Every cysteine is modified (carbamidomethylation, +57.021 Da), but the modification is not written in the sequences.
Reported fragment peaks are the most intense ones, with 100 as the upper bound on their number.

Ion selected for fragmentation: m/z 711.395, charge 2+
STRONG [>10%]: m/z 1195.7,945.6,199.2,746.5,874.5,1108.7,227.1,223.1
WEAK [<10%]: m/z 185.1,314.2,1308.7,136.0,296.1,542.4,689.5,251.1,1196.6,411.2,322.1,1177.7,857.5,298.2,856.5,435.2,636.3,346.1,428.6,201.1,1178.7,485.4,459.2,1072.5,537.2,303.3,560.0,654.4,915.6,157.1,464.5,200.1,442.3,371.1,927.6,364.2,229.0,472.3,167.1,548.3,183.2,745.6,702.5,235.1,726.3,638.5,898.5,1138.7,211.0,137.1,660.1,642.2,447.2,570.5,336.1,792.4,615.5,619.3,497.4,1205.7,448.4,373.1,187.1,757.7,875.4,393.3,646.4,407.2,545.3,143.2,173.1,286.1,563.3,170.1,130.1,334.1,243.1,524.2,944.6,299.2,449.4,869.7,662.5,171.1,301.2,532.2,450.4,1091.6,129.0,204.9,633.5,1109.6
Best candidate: IISYAQGFMLLR(+10)
Est. probability: 99%
Other candidates: -
PTMs: a heavy SILAC label on R12
Molecular formula: C60[13C]6H106N12[15N]4O16S
Theoretical neutral mass: 1420.7776 Da
Explained intensity: 69%
Bond coverage: 11 of 11
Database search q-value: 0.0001
From protein: 6-phosphogluconate dehydrogenase, decarboxylating (PGD, P52209)
Residues: 332-343
Measured neutral mass: 1420.775 Da
Marked peaks:
y1	185.1
y2	298.2
y3	411.2
y4	542.4
y5	689.5
y6	746.5
y7	874.5
y8	945.6
y9	1108.7
y10	1195.7
y11	1308.7
b2	227.1
b3	314.2
y7-H2O	856.5
y7-NH3	857.5
y10-H2O	1177.7
b4-H2O	459.2
a2	199.2
immonium Y	136.0
y7 iso1	875.4
y9 iso1	1109.6
y10-H2O iso1	1178.7
y10 iso1	1196.6

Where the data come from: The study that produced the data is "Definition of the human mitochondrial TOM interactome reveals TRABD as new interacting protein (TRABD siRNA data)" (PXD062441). The sample is from Homo sapiens. Recorded for this sample: strain: HEK293 Flp-In T-REx; material: whole cell lysate; medium: SILAC DMEM high glucose with 10% dialyzed FBS; time: 72 h after siRNA transfection; silac mix: TRABD siRNA versus non-targeting siRNA. Proteins were proteolysed with trypsin. Instrument: Orbitrap Ascend; fragmentation: HCD. Fragment masses are of low resolution, good to about 0.5 m/z.